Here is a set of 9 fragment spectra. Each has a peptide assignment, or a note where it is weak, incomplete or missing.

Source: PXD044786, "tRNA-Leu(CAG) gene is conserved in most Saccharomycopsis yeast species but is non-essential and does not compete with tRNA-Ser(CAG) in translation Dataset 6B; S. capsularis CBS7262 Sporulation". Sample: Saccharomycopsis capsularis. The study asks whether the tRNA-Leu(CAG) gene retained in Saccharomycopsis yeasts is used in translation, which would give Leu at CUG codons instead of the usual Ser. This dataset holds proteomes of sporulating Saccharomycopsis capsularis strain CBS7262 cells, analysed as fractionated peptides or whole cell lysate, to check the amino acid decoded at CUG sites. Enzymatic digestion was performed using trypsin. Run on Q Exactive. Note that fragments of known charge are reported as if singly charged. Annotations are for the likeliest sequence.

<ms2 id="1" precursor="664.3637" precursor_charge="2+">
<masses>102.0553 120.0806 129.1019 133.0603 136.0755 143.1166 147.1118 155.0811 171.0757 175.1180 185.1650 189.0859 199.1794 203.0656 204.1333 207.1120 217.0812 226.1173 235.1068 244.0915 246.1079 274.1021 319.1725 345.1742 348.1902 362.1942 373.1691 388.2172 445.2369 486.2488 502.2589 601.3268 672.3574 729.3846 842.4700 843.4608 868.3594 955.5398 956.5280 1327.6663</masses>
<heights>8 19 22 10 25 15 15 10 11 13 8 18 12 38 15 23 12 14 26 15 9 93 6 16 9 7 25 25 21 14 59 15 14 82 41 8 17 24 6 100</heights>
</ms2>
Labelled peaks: 147.1118 y1 +K | 204.1333 y2 +G | 388.2172 y4 +P[Oxidation]A | 445.2369 y5 +G | 502.2589 y6 +G | 601.3268 y7 +V | 672.3574 y8 +A | 729.3846 y9 +G | 842.4700 y10 +L | 203.0656 b2 +SD | 274.1021 b3 +A | 373.1691 b4 +V | 486.2488 b5 +L | 129.1019 y1-H2O | 246.1079 a3 | 345.1742 a4 | 171.0757 int. GP[Oxidation]
Proposed peptides: {"SDAVLLGAVGGP[Oxidation]AGK": "75%", "something unlisted": "25%"}

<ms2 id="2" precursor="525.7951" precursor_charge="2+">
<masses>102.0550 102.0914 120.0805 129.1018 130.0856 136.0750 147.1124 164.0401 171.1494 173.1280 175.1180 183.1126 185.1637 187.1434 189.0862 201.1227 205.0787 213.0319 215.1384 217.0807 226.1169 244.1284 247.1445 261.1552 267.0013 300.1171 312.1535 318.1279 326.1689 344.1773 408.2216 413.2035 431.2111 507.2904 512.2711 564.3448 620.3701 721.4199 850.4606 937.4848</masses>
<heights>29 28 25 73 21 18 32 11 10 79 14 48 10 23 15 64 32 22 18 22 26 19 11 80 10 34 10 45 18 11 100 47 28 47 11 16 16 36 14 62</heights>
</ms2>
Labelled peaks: no ion series assigned
Proposed peptides: none found

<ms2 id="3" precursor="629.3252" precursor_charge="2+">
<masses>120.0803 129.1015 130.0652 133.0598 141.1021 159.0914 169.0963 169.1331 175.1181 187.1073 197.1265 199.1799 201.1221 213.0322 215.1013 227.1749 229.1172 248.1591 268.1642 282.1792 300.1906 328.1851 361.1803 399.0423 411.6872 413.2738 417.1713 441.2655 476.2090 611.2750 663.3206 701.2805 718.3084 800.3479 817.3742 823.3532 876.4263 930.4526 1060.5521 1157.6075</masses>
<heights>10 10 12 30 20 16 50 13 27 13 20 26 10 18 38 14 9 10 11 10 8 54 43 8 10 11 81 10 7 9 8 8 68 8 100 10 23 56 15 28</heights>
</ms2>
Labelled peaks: 718.3084 y6 | 817.3742 y7 +V | 930.4526 y8 +L | 328.1851 b3 +VID | 441.2655 b4 +L | 201.1221 y2-NH3 | 701.2805 y6-NH3 | 800.3479 y7-NH3 | 300.1906 a3 | 413.2738 a4
Proposed peptides: {"VIDLVEYVAKA + a calcium ion in place of two protons (+37.947 Da) (site open)": "25%", "VDILVEYVAKA with a calcium ion in place of two protons (+37.947 Da); the site is not settled": "5%", "something unlisted": "70%"}
The peaks leave doubt about the order of one residue pair.

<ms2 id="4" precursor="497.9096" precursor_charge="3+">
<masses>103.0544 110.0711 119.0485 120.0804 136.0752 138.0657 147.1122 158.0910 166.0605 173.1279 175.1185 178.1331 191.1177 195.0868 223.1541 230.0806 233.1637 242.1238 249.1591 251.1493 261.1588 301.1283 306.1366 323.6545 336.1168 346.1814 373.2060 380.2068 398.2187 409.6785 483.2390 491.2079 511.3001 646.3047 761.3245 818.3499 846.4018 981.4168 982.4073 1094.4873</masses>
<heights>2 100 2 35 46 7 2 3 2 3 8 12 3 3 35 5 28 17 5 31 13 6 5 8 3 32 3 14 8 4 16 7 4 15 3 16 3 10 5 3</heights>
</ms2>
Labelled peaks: no ion series assigned
Proposed peptides: unidentified

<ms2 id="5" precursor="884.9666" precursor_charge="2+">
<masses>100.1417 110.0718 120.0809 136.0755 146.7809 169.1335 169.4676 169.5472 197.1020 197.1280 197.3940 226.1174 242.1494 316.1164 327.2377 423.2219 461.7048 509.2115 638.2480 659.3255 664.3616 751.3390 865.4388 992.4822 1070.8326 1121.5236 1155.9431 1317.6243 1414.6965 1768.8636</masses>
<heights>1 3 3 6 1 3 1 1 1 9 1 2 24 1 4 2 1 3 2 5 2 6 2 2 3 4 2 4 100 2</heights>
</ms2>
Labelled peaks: 509.2115 y4 | 751.3390 y6 +VE[Methyl] | 992.4822 y8 +QI | 1121.5236 y9 +E | 659.3255 y11(2+) +PV | 1414.6965 y12 +P | 242.1494 b3 +AGL | 169.1335 int. PV-CO | 197.1280 int. PV | 423.2219 int. PPVE | 664.3616 int. PPVEQI
Proposed peptides: {"AGLLPPVEQIVE[Methyl]C[Carbamidomethyl]SSR": "30%", "something unlisted": "70%"}

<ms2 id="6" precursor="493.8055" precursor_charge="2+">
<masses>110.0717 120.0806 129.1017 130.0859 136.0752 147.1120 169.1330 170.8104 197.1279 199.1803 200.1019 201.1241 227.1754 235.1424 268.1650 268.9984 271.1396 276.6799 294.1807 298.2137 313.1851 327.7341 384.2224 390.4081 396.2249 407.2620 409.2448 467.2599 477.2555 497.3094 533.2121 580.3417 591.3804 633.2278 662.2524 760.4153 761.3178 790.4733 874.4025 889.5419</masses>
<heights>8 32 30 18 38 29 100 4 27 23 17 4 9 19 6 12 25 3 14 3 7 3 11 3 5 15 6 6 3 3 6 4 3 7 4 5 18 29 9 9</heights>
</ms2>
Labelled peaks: 147.1120 y1 +K | 294.1807 y2 +F | 407.2620 y3 +L | 591.3804 y5 +AL | 790.4733 y7 +AQ | 889.5419 y8 +V | 197.1279 b2 +PV | 268.1650 b3 +A | 396.2249 b4 +Q | 467.2599 b5 +A | 580.3417 b6 +L | 129.1017 y1-H2O | 130.0859 y1-NH3 | 169.1330 a2 | 199.1803 int. LL-CO | 200.1019 int. AQ | 227.1754 int. LL | 271.1396 int. AQA | 313.1851 int. QAL | 384.2224 int. AQAL | 120.0806 F immonium
Proposed peptides: {"PVAQALLFK": "99%"}
Molecular formula: C48H79N11O11
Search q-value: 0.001
From protein: Phosphatidylinositol transfer protein SFH5 (DASC09_014220, A0AAV5QHM1)
Order not shown by the fragments: none

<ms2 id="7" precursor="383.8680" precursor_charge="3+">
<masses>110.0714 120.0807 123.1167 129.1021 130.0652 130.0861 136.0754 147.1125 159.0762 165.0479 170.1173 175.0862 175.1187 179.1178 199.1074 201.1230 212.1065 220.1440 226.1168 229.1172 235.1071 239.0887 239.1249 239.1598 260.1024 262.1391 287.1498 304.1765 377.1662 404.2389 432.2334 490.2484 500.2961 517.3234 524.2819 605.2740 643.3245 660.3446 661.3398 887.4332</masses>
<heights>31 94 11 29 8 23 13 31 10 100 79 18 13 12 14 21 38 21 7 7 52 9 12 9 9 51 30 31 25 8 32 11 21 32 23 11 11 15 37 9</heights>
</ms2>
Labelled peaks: 147.1125 y1 +K | 262.1391 y2 +D | 377.1662 y3 +D | 490.2484 y4 +I | 605.2740 y5 +D | 432.2334 b3 +FR[Methyl]N | 660.3446 b5 +ID | 129.1021 y1-H2O | 130.0861 y1-NH3 | 643.3245 b5-NH3 | 404.2389 a3 | 120.0807 F immonium
Proposed peptides: {"FR[Methyl]NIDIDDK": "25%", "FRNID[Methyl]IDDK": "15%", "something unlisted": "60%"}
Too few site-determining ions to place the modification firmly.

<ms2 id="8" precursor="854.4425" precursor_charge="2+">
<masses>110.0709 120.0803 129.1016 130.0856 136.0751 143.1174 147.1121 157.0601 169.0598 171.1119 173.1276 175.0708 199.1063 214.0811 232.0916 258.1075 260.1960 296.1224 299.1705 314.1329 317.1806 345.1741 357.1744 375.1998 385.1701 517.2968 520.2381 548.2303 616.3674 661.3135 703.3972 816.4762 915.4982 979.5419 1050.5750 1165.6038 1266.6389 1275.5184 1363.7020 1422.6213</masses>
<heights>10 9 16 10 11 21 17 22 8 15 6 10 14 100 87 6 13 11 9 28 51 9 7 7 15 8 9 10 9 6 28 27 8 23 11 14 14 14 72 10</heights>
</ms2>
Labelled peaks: 147.1121 y1 +K | 517.2968 y4 +QE[Methyl]V | 616.3674 y5 +V | 703.3972 y6 +S | 816.4762 y7 +L | 979.5419 y8 +Y | 1050.5750 y9 +A | 1165.6038 y10 +D | 1266.6389 y11 +T | 1363.7020 y12 +P | 175.0708 b2 +SS | 232.0916 b3 +G | 345.1741 b4 +L | 129.1016 y1-H2O | 130.0856 y1-NH3 | 157.0601 b2-H2O | 214.0811 b3-H2O | 317.1806 a4 | 143.1174 int. GL-CO | 171.1119 int. GL | 199.1063 int. PT | 296.1224 int. PTD-H2O | 314.1329 int. PTD | 385.1701 int. PTDA | 548.2303 int. PTDAY | 661.3135 int. PTDAYL | 136.0751 Y immonium
Proposed peptides: {"SSGLPTDAYLSVQE[Methyl]VK": "55%", "something unlisted": "45%"}

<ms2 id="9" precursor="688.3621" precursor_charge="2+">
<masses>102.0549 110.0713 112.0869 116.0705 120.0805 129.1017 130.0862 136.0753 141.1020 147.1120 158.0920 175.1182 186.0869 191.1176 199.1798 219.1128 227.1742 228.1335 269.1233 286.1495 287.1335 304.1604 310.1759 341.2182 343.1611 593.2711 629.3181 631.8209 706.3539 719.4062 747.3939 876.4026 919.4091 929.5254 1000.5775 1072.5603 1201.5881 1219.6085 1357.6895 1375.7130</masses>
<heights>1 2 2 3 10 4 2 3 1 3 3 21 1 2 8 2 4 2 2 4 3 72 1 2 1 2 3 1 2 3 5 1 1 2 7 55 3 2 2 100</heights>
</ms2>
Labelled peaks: 175.1182 y1 +R | 304.1604 y2 +E | 629.3181 y5 +PID | 631.8209 y11(2+) | 227.1742 b2 +II | 341.2182 b3 +N | 747.3939 b7 | 1072.5603 b10 +PID | 1201.5881 b11 +E | 158.0920 y1-NH3 | 286.1495 y2-H2O | 287.1335 y2-NH3 | 919.4091 y8-NH3 | 199.1798 a2 | 719.4062 a7 | 1375.7130 parent | 228.1335 int. IN | 102.0549 E immonium | 112.0869 R-NH3 immonium
Proposed peptides: {"IINVVGEPIDER with a sodium ion in place of a proton (+21.982 Da) (unlocalised)": "90%"}
From protein: ATP synthase subunit beta (DASC09_041120, A0AAV5QQN3)